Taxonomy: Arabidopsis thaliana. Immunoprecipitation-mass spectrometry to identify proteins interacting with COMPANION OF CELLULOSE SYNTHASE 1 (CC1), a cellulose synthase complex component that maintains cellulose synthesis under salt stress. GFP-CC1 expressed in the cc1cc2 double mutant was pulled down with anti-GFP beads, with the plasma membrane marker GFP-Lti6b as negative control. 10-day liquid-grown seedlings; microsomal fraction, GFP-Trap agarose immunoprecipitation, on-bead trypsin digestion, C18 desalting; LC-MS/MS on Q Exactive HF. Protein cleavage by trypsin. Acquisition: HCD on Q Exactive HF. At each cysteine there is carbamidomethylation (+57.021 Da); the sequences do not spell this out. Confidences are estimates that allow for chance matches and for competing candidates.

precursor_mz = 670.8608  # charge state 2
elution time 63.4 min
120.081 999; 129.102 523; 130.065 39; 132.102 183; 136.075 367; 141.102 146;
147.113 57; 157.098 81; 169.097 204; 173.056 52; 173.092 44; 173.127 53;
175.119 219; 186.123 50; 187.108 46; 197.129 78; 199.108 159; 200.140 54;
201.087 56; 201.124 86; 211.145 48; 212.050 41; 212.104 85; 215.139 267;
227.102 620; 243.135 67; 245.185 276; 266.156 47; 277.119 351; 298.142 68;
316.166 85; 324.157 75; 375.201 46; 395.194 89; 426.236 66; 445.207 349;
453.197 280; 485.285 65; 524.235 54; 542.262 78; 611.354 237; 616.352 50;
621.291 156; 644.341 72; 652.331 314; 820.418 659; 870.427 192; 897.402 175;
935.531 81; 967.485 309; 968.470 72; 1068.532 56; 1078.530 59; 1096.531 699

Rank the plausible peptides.
1. KAPEPEPAFEIL - 99%

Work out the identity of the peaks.
120.081 -> imm. F | 132.102 -> y1 | 200.140 -> b2 | 245.185 -> y2 | 298.142 -> internal APE | 316.166 -> internal PAF | 324.157 -> internal PEP | 375.201 -> b7²⁺ | 395.194 -> internal APEP | 426.236 -> b4 | 445.207 -> internal EPAF | 453.197 -> internal PEPE | 542.262 -> internal PEPAF | 621.291 -> internal PEPEPA | 652.331 -> b6 | 820.418 -> b8 | 967.485 -> b9 | 1068.532 -> a10 | 1078.530 -> b10-H2O | 1096.531 -> b10

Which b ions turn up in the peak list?
b2, b4, b6, b7, b8, b9 and b10.

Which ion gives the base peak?
The peak at m/z 120.081 is the ion imm. F, which here means the immonium ion of phenylalanine.

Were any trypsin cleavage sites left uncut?
1 skipped, after K1.